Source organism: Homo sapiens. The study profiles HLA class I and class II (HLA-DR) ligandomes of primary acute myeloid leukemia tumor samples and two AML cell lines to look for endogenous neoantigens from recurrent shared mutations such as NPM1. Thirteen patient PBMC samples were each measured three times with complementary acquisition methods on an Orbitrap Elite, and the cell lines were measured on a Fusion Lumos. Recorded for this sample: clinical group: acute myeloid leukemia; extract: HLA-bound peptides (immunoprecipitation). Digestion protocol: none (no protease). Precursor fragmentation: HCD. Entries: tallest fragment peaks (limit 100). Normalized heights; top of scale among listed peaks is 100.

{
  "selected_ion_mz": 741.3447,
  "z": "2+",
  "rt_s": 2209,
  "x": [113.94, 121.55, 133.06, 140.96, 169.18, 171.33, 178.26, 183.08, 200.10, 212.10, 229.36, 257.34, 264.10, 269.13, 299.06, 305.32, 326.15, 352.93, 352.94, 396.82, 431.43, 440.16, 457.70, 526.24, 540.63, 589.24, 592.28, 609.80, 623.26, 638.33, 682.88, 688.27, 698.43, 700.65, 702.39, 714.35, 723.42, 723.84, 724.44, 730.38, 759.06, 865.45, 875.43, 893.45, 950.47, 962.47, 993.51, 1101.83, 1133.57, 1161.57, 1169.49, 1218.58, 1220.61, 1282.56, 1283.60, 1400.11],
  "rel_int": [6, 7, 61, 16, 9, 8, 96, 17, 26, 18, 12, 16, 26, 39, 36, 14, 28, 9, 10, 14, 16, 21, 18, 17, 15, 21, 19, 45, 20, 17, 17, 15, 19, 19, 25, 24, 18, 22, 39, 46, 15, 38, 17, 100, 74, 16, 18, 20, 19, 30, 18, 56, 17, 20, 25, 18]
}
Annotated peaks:
b8: 893.45
b9: 950.47
y1: 133.06
b12: 1218.58
b7: 730.38
b12^2: 609.80
internal GPN: 269.13
a8: 865.45
b11: 1161.57
internal GPNG: 326.15
y2: 264.10
b2: 200.10
a7: 702.39
y6: 589.24
y12: 1282.56
a11: 1133.57
b2-NH3: 183.08
b8-H2O: 875.43
Ranking:
* AQTTRTAYGPNGMN | confident, 99%
Elemental formula: C60H96N20O22S
Monoisotopic mass: 1480.6729 Da
Neutral mass: 1480.675 Da